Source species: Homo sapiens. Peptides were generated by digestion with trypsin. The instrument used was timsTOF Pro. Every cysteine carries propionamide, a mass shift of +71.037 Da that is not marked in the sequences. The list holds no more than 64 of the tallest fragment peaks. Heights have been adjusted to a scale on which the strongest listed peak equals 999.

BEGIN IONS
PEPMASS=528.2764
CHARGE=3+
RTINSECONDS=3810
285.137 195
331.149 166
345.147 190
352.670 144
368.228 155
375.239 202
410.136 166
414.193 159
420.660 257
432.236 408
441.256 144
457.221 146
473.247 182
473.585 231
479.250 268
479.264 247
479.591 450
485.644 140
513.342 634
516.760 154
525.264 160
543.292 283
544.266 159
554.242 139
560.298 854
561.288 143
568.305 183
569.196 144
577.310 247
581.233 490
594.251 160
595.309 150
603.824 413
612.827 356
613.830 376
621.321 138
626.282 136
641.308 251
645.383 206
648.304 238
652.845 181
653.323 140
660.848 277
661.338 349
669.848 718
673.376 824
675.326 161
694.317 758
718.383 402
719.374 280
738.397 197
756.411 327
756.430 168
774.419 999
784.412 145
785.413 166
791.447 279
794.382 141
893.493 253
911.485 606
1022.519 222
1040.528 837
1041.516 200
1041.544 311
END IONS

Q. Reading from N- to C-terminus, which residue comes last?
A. Arginine, R.

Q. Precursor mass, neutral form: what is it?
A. The value is 1581.807 Da, the product of (m/z − 1.00728) and 3.

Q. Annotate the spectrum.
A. 432.236 is y3; 479.250 is y12 3+; 525.264 is PNAIE internal; 543.292 is b5; 560.298 is y4; 568.305 is y9-H2O 2+; 577.310 is y9 2+; 603.824 is y10-H2O 2+; 612.827 is y10 2+; 660.848 is y11-H2O 2+; 661.338 is y11-NH3 2+; 669.848 is y11 2+; 673.376 is y5; 718.383 is y12 2+; 756.411 is y6-H2O; 774.419 is y6; 911.485 is y7; 1022.519 is y8-H2O; 1040.528 is y8

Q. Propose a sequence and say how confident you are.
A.
1. FPNAIEHTLQWAR, 99%